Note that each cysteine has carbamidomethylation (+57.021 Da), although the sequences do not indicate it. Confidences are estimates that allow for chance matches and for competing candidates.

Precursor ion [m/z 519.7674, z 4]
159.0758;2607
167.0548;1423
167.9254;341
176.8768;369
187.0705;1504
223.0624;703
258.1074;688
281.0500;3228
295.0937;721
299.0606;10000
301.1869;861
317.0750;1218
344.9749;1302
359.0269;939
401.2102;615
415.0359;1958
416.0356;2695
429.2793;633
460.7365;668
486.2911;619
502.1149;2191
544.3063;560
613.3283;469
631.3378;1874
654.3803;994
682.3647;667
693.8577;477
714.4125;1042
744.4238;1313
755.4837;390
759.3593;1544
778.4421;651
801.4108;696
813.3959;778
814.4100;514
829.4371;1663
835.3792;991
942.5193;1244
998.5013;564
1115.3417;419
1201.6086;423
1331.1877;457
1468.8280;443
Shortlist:
  DAAAQHQQNGLLDGLDKPGK (confidence 90%)
PTMs: none; Monoisotopic mass: 2075.0396 Da; Mass error: +0.4 ppm; Bonds covered: 8 of 19; From protein: Transmembrane protein (MSMEG2732, A4ZHS5); Residues: 175-194; Protein's organism: Mycolicibacterium smegmatis; Order not shown by the fragments: D1-A2, A4-L11, G14-L15, P18-K20
Explained peaks: 159.0758 [a2], 187.0705 [b2], 258.1074 [b3], 301.1869 [y3], 429.2793 [y4], 544.3063 [y5], 714.4125 [y7], 829.4371 [y8], 942.5193 [y9]

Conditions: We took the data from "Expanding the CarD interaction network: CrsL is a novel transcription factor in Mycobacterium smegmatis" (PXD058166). Species sampled: Mycolicibacterium smegmatis. Sample details: material: cells; genotype: CarD-FLAG; treatment: anhydrotetracycline induction; dose: 1 ng/mL anhydrotetracycline; time: stationary phase (24 h); medium: Middlebrook 7H9 with 0.2% glycerol and 0.05% Tween 80; extract: anti-FLAG immunoprecipitation eluate. Protease: trypsin. Note that the data were acquired on Orbitrap Fusion Lumos with HCD fragmentation.